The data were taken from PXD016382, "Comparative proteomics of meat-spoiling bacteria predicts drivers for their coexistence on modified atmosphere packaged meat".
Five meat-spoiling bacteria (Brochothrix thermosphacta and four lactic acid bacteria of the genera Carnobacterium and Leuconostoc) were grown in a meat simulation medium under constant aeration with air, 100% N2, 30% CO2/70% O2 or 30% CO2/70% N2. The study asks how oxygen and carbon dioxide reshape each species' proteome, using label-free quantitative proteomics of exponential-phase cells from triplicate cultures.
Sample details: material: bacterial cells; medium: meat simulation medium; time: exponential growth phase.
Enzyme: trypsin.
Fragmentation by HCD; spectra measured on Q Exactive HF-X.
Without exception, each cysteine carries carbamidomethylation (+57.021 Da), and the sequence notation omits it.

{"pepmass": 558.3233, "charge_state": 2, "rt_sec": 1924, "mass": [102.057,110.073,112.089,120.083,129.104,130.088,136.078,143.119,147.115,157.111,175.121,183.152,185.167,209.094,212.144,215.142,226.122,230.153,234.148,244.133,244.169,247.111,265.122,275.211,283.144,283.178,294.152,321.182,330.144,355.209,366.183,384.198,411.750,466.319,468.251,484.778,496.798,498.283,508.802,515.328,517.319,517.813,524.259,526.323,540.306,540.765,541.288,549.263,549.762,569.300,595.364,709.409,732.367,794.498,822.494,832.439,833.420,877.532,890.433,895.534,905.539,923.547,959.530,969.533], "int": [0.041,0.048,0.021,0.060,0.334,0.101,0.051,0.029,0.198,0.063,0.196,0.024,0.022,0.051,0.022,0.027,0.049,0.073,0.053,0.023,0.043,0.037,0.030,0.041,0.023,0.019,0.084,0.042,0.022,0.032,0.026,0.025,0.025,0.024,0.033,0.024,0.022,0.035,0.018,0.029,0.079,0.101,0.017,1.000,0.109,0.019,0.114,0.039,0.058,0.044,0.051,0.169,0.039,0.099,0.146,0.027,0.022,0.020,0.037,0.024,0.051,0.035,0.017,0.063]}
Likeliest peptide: RPIVENLM[+15.9949]K (prob. 99%)
Modified residues: oxidation on M8 | Monoisotopic mass: 1114.6169 Da | Backbone bonds with an ion: 6 of 8 | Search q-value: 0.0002 | Source protein: ATP synthase subunit delta (atpH, A0AAW9K4M0) | Organism: Carnobacterium maltaromaticum | Observed mass: 1114.632 Da | Order not fixed by the main ion series: P2-V4
Marked peaks:
147.12: y1+
294.15: y2+
959.53: y8+
466.32: b4+
595.36: b5+
709.41: b6+
355.21: b6++
822.49: b7+
411.75: b7++
969.53: b8+
129.10: y1-H2O+
130.09: y1-NH3+
230.15: y2-CH4SO+
732.37: y6-NH3+
895.53: y8-CH4SO+
794.50: a7+
526.32: parent-CH4SO++
102.06: immonium E
112.09: immonium R-NH3